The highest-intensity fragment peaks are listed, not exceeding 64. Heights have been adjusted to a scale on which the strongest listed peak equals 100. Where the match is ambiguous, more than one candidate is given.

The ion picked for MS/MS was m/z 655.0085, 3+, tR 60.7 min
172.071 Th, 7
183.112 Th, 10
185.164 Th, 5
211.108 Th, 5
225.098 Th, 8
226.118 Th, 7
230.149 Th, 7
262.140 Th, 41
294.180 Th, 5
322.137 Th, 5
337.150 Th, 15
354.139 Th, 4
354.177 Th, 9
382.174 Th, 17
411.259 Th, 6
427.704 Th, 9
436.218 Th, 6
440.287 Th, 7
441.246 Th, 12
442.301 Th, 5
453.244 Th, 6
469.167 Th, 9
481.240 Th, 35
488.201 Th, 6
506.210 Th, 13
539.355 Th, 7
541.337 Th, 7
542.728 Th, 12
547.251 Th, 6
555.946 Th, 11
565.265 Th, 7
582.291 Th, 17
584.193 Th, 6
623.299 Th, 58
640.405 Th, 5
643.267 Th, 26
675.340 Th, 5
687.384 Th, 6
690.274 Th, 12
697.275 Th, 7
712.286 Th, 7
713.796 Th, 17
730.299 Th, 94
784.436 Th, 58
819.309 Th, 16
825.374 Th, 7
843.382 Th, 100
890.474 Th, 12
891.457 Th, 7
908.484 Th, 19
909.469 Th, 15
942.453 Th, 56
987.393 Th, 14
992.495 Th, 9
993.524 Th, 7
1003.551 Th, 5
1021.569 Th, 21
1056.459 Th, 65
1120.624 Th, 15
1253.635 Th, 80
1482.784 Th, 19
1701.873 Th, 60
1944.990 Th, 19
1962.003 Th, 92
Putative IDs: {"[-17.0265]-QVGNVTKPTIVISHEDDK": 0.99}
Formula: C85H139N23O30 | Monoisotopic mass: 1962.0058 Da | Mass error: -1.1 ppm | Cleavages seen: 12 of 17 | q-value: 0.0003 | Precursor neutral mass: 1962.004 Da
Fragment assignments:
* 172.071 = internal GN
* 183.112 = a2
* 211.108 = b2
* 225.098 = internal SH
* 230.149 = internal TK
* 262.140 = y2
* 322.137 = y5++
* 354.139 = internal SHE
* 354.177 = a4
* 382.174 = b4
* 411.259 = internal PTIV
* 440.287 = internal KPTI
* 453.244 = a5
* 469.167 = internal SHED
* 481.240 = b5
* 488.201 = y4-H2O
* 506.210 = y4
* 565.265 = b6-NH3
* 582.291 = b6
* 643.267 = y5
* 712.286 = y6-H2O
* 730.299 = y6
* 825.374 = y7-H2O
* 843.382 = y7
* 890.474 = b9-H2O
* 891.457 = b9-NH3
* 908.484 = b9
* 942.453 = y8
* 1003.551 = b10-H2O
* 1021.569 = b10
* 1120.624 = b11
* 1253.635 = y11
* 1482.784 = y13
* 1701.873 = b16

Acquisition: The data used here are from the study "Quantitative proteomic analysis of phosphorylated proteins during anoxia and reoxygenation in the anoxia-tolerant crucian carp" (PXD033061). Taxonomy: Carassius carassius. Conditions of this sample: material: brain; extract: phosphopeptides (TiO2 enrichment). Enzyme used for proteolysis: trypsin. MS used: Q Exactive.